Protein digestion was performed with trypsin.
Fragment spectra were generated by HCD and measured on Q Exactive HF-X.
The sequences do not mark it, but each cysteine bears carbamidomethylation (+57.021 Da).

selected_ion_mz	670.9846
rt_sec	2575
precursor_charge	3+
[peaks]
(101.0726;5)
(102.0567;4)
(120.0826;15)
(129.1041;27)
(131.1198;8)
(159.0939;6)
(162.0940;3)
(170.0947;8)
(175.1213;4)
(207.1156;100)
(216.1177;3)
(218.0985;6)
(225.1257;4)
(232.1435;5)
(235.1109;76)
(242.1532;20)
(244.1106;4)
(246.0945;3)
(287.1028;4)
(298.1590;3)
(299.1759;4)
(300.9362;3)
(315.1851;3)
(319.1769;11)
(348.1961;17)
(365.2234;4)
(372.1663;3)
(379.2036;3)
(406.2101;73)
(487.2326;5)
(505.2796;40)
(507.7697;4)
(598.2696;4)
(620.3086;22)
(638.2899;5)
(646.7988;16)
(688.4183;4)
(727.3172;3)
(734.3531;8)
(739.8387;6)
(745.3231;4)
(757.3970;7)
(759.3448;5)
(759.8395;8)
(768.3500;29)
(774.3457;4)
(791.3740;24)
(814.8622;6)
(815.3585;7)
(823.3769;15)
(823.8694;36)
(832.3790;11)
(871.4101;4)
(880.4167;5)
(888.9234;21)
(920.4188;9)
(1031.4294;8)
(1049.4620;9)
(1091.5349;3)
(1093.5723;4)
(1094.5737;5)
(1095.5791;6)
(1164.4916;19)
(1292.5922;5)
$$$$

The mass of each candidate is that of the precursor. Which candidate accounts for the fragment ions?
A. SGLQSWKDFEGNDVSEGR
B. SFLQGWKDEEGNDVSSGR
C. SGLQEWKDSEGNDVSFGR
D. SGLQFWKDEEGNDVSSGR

Candidate B: SFLQGWKDEEGNDVSSGR. Totals of matched b and y ions: 2 for A, 20 for B, 3 for C and 15 for D.

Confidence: 99%
Peak identities:
  175.1213 y1
  232.1435 y2
  319.1769 y3
  406.2101 y4
  505.2796 y5
  620.3086 y6
  734.3531 y7
  791.3740 y8
  920.4188 y9
  1049.4620 y10
  1164.4916 y11
  1292.5922 y12
  646.7988 y12++
  739.8387 y13++
  768.3500 y14++
  832.3790 y15++
  888.9234 y16++
  235.1109 b2
  348.1961 b3
  1091.5349 b9
  774.3457 y8-NH3
  638.2899 y12-NH3++
  759.3448 y14-H2O++
  759.8395 y14-NH3++
  823.3769 y15-H2O++
  823.8694 y15-NH3++
  880.4167 y16-NH3++
  745.3231 b13-NH3++
  207.1156 a2
  216.1177 internal GW-CO
  242.1532 internal LQ
  244.1106 internal GW
  287.1028 internal GND
  299.1759 internal LQG
  315.1851 internal WK
  487.2326 internal GWKD
  101.0726 Imm-Q
  102.0567 Imm-E
  120.0826 Imm-F
  159.0939 Imm-W